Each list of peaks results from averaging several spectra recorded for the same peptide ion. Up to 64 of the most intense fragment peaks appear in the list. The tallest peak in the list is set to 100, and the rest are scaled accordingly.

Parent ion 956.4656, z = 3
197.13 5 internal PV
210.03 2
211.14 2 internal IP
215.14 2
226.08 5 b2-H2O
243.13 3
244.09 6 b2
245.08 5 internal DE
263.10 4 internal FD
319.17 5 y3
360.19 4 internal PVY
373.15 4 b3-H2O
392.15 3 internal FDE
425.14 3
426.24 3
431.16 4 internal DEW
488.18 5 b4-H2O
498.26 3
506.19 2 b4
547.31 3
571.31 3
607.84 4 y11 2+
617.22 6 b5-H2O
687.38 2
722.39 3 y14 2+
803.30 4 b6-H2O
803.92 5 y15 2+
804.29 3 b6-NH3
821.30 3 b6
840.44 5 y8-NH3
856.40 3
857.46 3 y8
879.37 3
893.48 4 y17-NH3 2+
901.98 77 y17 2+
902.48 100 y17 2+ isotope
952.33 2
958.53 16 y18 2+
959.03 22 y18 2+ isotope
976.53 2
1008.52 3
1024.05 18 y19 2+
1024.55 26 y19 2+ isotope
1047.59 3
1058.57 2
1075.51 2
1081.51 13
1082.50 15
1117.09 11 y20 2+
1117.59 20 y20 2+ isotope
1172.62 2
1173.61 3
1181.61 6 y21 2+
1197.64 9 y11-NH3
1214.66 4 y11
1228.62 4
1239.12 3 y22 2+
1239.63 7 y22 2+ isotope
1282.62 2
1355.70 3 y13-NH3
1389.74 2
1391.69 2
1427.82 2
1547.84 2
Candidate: ENFDEWMIPVYASAPFIPVRGEGSR
Match confidence: near certain, 99%
Mods: none
Elemental formula: C131H191N33O38S
Theoretical neutral mass: 2866.3748 Da
Intensity explained: 82%
Backbone bonds with an ion: 12 of 24
Residues the ladder does not order: E1-N2, P9-V10, A12-A14, P15-I17, P18-E22, G23-R25

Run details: The sample under study is from Escherichia coli. Fragmentation: HCD.